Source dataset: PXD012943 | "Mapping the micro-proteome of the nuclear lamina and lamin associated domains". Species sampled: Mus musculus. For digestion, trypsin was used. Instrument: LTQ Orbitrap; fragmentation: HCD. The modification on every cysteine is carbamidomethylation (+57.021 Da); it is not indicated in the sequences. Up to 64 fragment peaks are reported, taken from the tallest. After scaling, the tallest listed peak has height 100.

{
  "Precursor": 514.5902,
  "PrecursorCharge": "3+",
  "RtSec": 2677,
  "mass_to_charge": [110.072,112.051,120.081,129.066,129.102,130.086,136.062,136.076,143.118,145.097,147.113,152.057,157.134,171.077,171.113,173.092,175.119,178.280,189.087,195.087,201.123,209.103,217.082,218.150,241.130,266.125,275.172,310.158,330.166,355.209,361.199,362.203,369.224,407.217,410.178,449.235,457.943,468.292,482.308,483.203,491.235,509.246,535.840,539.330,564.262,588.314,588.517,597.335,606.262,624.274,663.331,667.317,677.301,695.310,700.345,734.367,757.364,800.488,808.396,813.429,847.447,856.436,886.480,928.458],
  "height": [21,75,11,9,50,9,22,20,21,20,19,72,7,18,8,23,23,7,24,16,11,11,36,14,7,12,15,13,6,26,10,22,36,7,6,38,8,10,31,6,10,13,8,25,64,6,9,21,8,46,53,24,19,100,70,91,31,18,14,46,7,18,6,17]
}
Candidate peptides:
* GHAGSVDAIAVDSSGAK, probability 0.99
Modifications: none
Formula: C63H104N20O25
Error: +0.4 ppm
Intensity explained: 50%
Bonds covered: 14 of 16
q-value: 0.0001
Precursor neutral mass: 1540.749 Da
Peak labels:
immonium H: 110.07
int. AG: 129.07
y(1)-H2O: 129.10
y(1)-NH3: 130.09
int. AV-CO: 143.12
y(1): 147.11
int. AV: 171.11
y(4)-NH3 2+: 173.09
b(2): 195.09
y(2)-NH3: 201.12
int. HA: 209.10
y(2): 218.15
b(3): 266.13
y(3): 275.17
y(4): 362.20
b(5): 410.18
y(5): 449.24
b(6)-H2O: 491.24
b(6): 509.25
y(6): 564.26
b(7)-H2O: 606.26
b(7): 624.27
y(7): 663.33
a(8): 667.32
b(8)-H2O: 677.30
b(8): 695.31
y(8): 734.37
b(9): 808.40
y(9): 847.45